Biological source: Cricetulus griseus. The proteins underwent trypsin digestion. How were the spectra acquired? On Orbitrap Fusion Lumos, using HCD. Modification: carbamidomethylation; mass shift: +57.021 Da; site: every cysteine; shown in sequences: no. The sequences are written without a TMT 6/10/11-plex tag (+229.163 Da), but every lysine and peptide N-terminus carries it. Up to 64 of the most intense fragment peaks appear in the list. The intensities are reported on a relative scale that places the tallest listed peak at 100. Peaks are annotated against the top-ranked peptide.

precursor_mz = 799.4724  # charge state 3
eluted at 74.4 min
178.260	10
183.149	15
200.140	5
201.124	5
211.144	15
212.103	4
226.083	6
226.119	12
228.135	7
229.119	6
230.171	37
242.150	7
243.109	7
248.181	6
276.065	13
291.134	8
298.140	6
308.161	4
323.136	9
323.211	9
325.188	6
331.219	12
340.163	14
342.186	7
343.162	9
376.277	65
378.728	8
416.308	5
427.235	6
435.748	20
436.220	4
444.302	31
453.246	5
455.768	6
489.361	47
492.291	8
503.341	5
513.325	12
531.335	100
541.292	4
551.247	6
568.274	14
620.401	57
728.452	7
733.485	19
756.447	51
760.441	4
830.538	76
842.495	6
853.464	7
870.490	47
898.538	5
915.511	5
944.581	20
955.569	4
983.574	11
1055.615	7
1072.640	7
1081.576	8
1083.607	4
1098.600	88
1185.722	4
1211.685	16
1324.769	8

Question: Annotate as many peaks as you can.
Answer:
m/z 376.277: y(1) +K
m/z 489.361: y(2) +I
m/z 620.401: y(3) +M
m/z 733.485: y(4) +L
m/z 830.538: y(5) +P
m/z 944.581: y(6) +N
m/z 1072.640: y(7) +Q
m/z 1185.722: y(8) +L
m/z 331.219: b(1) +T
m/z 444.302: b(2) +I
m/z 531.335: b(3) +S
m/z 756.447: b(5) +PQ
m/z 870.490: b(6) +N
m/z 983.574: b(7) +I
m/z 1098.600: b(8) +D
m/z 1211.685: b(9) +I
m/z 1324.769: b(10) +L
m/z 1055.615: y(7)-NH3
m/z 513.325: b(3)-H2O
m/z 853.464: b(6)-NH3
m/z 1081.576: b(8)-NH3
m/z 416.308: a(2)
m/z 503.341: a(3)
m/z 728.452: a(5)
m/z 842.495: a(6)
m/z 183.149: internal PL-CO
m/z 200.140: internal NI-CO
m/z 201.124: internal IS
m/z 211.144: internal PL
m/z 212.103: internal NP
m/z 226.119: internal PQ
m/z 228.135: internal NI
m/z 229.119: internal ID
m/z 242.150: internal LQ
m/z 243.109: internal QN
m/z 325.188: internal NPL
m/z 340.163: internal PQN
m/z 342.186: internal PLM
m/z 343.162: internal NID
m/z 453.246: internal PQNI
m/z 568.274: internal PQNID
m/z 230.171: cleaved tag

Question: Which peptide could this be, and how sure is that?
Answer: {"TISPQNIDILQNPLMIK": "99%"}

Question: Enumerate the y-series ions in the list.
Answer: y1, y2, y3, y4, y5, y6, y7 and y8.